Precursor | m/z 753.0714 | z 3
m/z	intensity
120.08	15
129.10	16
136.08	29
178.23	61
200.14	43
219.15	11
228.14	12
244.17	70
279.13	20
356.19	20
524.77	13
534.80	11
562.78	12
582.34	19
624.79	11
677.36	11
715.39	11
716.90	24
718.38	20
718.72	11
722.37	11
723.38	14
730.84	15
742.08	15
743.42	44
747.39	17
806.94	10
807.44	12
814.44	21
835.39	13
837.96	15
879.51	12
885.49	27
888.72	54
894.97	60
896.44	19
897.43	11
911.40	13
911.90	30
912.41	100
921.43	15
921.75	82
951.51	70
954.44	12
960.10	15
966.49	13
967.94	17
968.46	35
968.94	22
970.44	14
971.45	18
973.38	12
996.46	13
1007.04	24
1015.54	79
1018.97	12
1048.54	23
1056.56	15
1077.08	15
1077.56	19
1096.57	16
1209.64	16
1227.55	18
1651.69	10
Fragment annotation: 129.10 [y1-H2O]; 136.08 [imm. Y]; 200.14 [a2]; 228.14 [b2]; 356.19 [b3]; 524.77 [y10++]; 677.36 [y19+++]; 722.37 [b13++]; 743.42 [y7]; 747.39 [parent-NH3+++]; 814.44 [y8]; 885.49 [y9]; 894.97 [y17++]; 951.51 [y18++]; 1007.04 [y19-NH3++]; 1015.54 [y19++]; 1048.54 [y10]; 1096.57 [b10]; 1209.64 [b11]
Shortlist:
1) NLQLDADRGLLYAASHSSVVK	probable, 90%
Mods: none; Formula: C98H161N29O32; Theoretical neutral mass: 2256.1862 Da; Bonds covered: 8 of 20; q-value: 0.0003; Neutral mass: 2256.192 Da; Residues whose order the peaks leave open: N1-L2, D5-L10, S15-K21

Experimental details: The proteins underwent trypsin digestion. Mass spectrometer: Orbitrap Fusion Lumos. Fragmentation method: HCD.